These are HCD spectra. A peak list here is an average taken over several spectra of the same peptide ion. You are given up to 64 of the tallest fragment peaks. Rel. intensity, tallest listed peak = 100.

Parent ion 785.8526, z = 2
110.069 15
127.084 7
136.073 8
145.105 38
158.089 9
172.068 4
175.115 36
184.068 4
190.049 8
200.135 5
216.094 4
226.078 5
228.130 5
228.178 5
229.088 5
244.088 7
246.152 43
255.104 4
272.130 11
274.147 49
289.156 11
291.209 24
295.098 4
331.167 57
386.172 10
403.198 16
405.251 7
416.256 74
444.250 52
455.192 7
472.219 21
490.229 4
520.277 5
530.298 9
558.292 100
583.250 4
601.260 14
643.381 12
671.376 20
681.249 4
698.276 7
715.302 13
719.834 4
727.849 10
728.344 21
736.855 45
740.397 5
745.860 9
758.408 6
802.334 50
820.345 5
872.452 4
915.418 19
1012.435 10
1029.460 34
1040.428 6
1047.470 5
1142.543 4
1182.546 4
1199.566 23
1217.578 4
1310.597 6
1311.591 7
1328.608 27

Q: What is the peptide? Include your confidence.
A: {"[iTRAQ4plex]-EGINISNES[Phospho]NNR": "very strong"}

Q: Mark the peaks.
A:
m/z 558.292: b4
m/z 416.256: a3
m/z 331.167: b2
m/z 444.250: b3
m/z 802.334: y7-H3PO4
m/z 274.147: b1
m/z 736.855: prec-H3PO4²⁺
m/z 246.152: a1
m/z 145.105: cleaved tag
m/z 175.115: y1
m/z 1029.460: y9-H3PO4
m/z 1199.566: y11-H3PO4
m/z 472.219: y4-H3PO4
m/z 671.376: b5
m/z 915.418: y8-H3PO4
m/z 403.198: y3
m/z 601.260: y5-H3PO4
m/z 715.302: y6-H3PO4
m/z 643.381: a5
m/z 289.156: y2
m/z 272.130: y2-NH3
m/z 386.172: y3-NH3
m/z 158.089: y1-NH3
m/z 530.298: a4
m/z 244.088: int(NE)
m/z 758.408: b6
m/z 228.130: int(IN)
m/z 229.088: int(NN)
m/z 740.397: b6-H2O
m/z 200.135: int(IN-CO)
m/z 226.078: int(NE-H2O)
m/z 1142.543: y10-H3PO4
m/z 872.452: b7
m/z 216.094: int(NE-CO)

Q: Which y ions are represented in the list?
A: y1, y2 and y3.

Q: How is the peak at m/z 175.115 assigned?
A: Peak m/z 175.115 -> y1: the last residue (R), charge 1+.

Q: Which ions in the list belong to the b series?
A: b1, b2, b3, b4, b5, b6 and b7.